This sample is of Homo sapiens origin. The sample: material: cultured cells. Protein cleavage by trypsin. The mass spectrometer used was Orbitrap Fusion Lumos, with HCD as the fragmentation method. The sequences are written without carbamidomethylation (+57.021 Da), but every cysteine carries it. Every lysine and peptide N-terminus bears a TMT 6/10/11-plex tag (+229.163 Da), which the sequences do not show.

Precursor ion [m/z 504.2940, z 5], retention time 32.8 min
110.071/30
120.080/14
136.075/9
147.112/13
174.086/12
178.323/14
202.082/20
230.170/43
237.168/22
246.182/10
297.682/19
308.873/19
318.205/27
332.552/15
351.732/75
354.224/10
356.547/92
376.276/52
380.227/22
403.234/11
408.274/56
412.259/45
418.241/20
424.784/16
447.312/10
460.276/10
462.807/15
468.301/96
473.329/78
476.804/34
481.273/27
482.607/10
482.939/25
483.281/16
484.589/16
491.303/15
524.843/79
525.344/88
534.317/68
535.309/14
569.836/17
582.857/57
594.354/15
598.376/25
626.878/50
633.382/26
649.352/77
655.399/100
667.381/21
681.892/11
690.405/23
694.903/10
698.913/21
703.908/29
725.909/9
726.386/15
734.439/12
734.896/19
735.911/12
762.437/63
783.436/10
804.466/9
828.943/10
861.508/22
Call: KDLHDANTDLIGRHPK
Est. probability: 99%
Chemical formula: C102[13C]12H188N29[15N]3O31 | Calculated mass: 2516.4432 Da | Mass error: -3.8 ppm | Share of listed intensity explained: 48% | Bond coverage: 11 of 15 | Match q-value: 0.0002 | Organism: Homo sapiens
Annotated peaks:
ion	m/z
immonium H	110.071
intact tag	230.170
y2²⁺	237.168
b4³⁺	318.205
b2²⁺	351.732
b5³⁺	356.547
y1	376.276
b6³⁺	380.227
b3²⁺	408.274
y5²⁺	412.259
b7³⁺	418.241
y2	473.329
b4²⁺	476.804
y7²⁺	525.344
b5²⁺	534.317
b6²⁺	569.836
y8²⁺	582.857
y9²⁺	633.382
y10-NH3²⁺	681.892
y10²⁺	690.405
b9-NH3²⁺	726.386
b9²⁺	734.896
y12²⁺	783.436